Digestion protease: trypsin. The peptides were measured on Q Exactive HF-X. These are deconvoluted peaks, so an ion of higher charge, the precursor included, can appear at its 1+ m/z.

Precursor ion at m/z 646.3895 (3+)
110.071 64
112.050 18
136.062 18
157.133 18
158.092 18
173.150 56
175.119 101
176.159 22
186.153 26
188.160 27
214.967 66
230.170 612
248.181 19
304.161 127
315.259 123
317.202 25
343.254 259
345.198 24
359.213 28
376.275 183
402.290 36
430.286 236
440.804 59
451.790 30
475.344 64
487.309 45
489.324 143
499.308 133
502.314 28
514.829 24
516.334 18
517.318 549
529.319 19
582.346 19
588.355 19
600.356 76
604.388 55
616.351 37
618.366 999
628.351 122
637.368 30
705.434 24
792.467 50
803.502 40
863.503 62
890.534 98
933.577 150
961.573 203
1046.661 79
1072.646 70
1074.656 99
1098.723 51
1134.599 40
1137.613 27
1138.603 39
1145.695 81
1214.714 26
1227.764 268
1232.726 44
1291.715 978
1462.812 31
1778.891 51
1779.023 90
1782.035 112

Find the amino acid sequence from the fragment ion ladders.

With a charge of 3+, the precursor at m/z 646.3895 amounts to 1936.147 Da as a neutral molecule.

Series: y; read from: C-terminus; start: water plus a proton (19.018):
y1 376.275: +357.257 = K(+229.16)
y2 475.344: +99.069 = V
y3 604.388: +129.044 = E
y4 705.434: +101.046 = T
y5 792.467: +87.033 = S
y6 863.503: +71.036 = A
What is left from the last y ion to MH+: 1073.65 = an unread stretch

Reading from the N-terminal end, the b series starts at a proton (1.007):
b1 317.202: +316.195 = S with the terminal +229.16
b3 803.502: +486.300 = maybe E + K(+229.16); order not shown
b4 890.534: +87.032 = S
b5 961.573: +71.039 = A
b6 1074.656: +113.083 = L/I
b7 1145.695: +71.039 = A
b8 1232.726: +87.031 = S
b10 1462.812: +230.086 = maybe E + T; order not shown
Interval from the last b ion to the full peptide (MH+ less H2O): 456.33 = maybe K(+229.16) + V; order not shown

Together the steps give [TMT6plex]-S[gap 486.300]SALASTEVK[TMT6plex], with each open stretch written as its mass. Mass does not tell L from I, so L stands for either.

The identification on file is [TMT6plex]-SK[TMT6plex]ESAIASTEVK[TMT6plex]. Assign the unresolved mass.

- K[TMT6plex]E: calculated 486.300, observed 486.300
Total: 1936.145 Da calculated, 1936.147 Da from the precursor.

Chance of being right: 0.99
Ion assignments:
* 230.170 = cleaved tag
* 317.202 = b1+
* 376.275 = y1+
* 475.344 = y2+
* 529.319 = b6-NH3++
* 604.388 = y3+
* 705.434 = y4+
* 792.467 = y5+
* 803.502 = b3+
* 863.503 = y6+
* 890.534 = b4+
* 933.577 = a5+
* 961.573 = b5+
* 1046.661 = a6+
* 1074.656 = b6+
* 1145.695 = b7+
* 1214.714 = b8-H2O+
* 1232.726 = b8+
* 1462.812 = b10+